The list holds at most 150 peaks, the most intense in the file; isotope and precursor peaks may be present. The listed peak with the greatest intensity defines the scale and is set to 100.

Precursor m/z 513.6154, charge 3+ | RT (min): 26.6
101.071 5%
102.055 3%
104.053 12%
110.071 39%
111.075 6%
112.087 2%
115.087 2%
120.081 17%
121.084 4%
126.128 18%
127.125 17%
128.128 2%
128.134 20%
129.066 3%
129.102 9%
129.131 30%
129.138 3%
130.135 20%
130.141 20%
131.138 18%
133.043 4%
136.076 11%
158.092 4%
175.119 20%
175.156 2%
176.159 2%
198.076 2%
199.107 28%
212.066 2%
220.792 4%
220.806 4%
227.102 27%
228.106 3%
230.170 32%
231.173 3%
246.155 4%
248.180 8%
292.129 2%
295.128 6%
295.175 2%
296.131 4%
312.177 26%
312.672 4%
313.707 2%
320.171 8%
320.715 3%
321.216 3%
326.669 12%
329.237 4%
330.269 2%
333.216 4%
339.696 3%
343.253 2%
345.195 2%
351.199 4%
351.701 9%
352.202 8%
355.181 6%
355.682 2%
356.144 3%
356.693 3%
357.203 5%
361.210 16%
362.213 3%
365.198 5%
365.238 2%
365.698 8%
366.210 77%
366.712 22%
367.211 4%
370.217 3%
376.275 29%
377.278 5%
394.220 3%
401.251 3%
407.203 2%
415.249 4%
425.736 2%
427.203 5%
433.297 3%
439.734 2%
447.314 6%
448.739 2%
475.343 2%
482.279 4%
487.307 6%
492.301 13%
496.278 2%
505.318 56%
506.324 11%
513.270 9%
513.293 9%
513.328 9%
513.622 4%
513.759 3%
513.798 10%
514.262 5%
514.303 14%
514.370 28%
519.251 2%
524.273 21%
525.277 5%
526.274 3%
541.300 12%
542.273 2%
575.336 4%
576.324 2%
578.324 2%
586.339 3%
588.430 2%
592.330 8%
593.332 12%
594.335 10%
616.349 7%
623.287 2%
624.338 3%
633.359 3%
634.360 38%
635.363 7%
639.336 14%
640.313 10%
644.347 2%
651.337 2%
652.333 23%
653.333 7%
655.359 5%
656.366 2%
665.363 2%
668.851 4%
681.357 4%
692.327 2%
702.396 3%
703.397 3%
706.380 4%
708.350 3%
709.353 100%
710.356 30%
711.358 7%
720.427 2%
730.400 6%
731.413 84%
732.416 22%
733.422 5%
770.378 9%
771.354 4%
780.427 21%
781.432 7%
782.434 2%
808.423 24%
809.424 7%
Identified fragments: 101.071 Q immonium, 102.055 E immonium, 104.053 M immonium, 126.128 tag reporter, 127.125 tag reporter, 128.128 tag reporter, 128.134 tag reporter, 129.131 tag reporter, 129.138 tag reporter, 130.135 tag reporter, 130.141 tag reporter, 131.138 tag reporter, 136.076 Y immonium, 199.107 internal PE-CO, 227.102 internal PE, 228.106 internal PE isotope, 230.170 intact tag, 231.173 intact tag isotope, 292.129 internal YQ, 333.216 a1, 356.144 internal PEE, 357.203 y4-H2O++, 361.210 b1, 362.213 b1 isotope, 366.210 y4++, 366.712 y4++ isotope, 367.211 y4++ 2nd isotope, 376.275 y1, 377.278 y1 isotope, 487.307 y2-H2O, 496.278 a2, 505.318 y2, 506.324 y2 isotope, 524.273 b2, 525.277 b2 isotope, 616.349 y3-H2O, 624.338 a3, 634.360 y3, 635.363 y3 isotope, 652.333 b3, 653.333 b3 isotope, 681.357 a4, 692.327 b4-NH3, 709.353 b4, 710.356 b4 isotope, 711.358 b4 2nd isotope, 731.413 y4, 732.416 y4 isotope, 733.422 y4 2nd isotope, 780.427 a5, 781.432 a5 isotope, 782.434 a5 2nd isotope, 808.423 b5, 809.424 b5 isotope
Ranked matches:
1. (tmt)-MYQGVPEEK(tmt) (99%)
Error: +1.8 ppm; Cleavages seen: 8 of 8; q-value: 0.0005; Measured neutral mass: 1537.824 Da; Residues whose order the peaks leave open: none
Apparently also in the isolation window: (tmt)-VYM(ox)MMNVDHR [z=3] - 175.119 y1, 312.177 y2, 427.203 y3, 492.301 b2, 526.274 y4, 639.336 b3, 640.313 y5, 770.378 b4, 771.354 y6

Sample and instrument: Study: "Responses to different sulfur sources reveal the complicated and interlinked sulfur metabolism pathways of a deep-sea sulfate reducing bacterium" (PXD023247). Taxon: Oceanidesulfovibrio marinus. The sample: run type: fraction series; strain: CS1; material: cells. Protease used: trypsin. The peptide ions were fragmented by HCD; the mass spectrometer was Q Exactive Plus.